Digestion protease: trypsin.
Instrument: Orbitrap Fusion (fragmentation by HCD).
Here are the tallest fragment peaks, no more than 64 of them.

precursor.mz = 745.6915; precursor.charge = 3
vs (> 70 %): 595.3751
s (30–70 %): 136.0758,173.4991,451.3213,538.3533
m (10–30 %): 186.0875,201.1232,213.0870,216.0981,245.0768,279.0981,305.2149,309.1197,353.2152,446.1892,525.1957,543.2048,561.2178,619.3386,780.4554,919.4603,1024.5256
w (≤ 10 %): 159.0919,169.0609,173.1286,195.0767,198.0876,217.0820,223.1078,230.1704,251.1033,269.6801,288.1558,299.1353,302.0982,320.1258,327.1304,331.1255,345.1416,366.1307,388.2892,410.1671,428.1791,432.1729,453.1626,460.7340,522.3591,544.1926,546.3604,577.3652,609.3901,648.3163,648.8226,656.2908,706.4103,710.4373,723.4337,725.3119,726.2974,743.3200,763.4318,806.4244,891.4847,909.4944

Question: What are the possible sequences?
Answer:
1) (+42.01)-STNTDLSLSSYDEGQGSK(+304.21) - secure, 99%

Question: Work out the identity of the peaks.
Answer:
595.3751: y3
451.3213: y1
538.3533: y2
136.0758: immonium Y
780.4554: y5
216.0981: int. TN
201.1232: int. LS
213.0870: b2-H2O
543.2048: b5-H2O
446.1892: b4
245.0768: int. DE
279.0981: int. YD
305.2149: whole tag
561.2178: b5
1024.5256: y7
186.0875: int. GQ
353.2152: y4-H2O 2+
428.1791: b4-H2O
327.1304: b3-H2O
723.4337: y4
223.1078: int. SY-CO
909.4944: y6
217.0820: int. TD
198.0876: int. TN-H2O
345.1416: b3
763.4318: y5-NH3
366.1307: int. SYD
432.1729: int. TNTD
577.3652: y3-H2O
269.6801: y2 2+
251.1033: int. SY
743.3200: b7-H2O
544.1926: b5-NH3
453.1626: int. SSYD
331.1255: int. NTD
706.4103: y4-NH3
173.1286: int. LS-CO
656.2908: b6-H2O
891.4847: y6-H2O
288.1558: int. SLS
302.0982: int. DEG
Probable second peptide in the scan: (+304.21)-ADQWNVNYVETSAK(+304.21) [z=3] - y2 522.3591, y3 609.3901, b3 619.3386, y4 710.4373, b5 919.4603